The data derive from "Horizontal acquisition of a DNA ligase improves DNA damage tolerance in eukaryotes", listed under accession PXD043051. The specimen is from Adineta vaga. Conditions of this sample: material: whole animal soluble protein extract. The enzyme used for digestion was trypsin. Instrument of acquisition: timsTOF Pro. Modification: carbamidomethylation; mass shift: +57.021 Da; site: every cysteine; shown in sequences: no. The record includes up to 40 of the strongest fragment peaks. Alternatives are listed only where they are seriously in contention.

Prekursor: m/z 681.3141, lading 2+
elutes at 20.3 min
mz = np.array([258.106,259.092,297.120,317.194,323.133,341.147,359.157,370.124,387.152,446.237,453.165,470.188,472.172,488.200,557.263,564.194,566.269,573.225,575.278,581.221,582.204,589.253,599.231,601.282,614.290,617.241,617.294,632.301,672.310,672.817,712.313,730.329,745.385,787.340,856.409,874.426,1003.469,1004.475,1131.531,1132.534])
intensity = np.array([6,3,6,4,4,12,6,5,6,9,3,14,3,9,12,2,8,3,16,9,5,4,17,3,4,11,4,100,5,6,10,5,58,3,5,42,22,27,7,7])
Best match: ETQEELGEEAAR
Probability: 0.99
Other candidates: none close
Molecular formula: C54H88N16O25
Calculated monoisotopic mass: 1360.6107 Da
Error: +2.2 ppm
Share of listed intensity explained: 88%
Cleavages seen: 8 of 11
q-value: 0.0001
Measured neutral mass: 1360.614 Da
Assigned peaks: {"259.09": "internal EE", "317.19": "y3", "341.15": "b3-H2O", "359.16": "b3", "387.15": "internal QEE", "446.24": "y4", "470.19": "b4-H2O", "488.20": "b4", "557.26": "y5-H2O", "566.27": "y10++", "575.28": "y5", "599.23": "b5-H2O", "614.29": "y6-H2O", "617.24": "b5", "632.30": "y6", "672.31": "p-H2O++", "672.82": "p-H2O++ M+1", "712.31": "b6-H2O", "730.33": "b6", "745.39": "y7", "787.34": "b7", "856.41": "y8-H2O", "874.43": "y8", "1003.47": "y9", "1004.48": "y9 M+1", "1131.53": "y10", "1132.53": "y10 M+1"}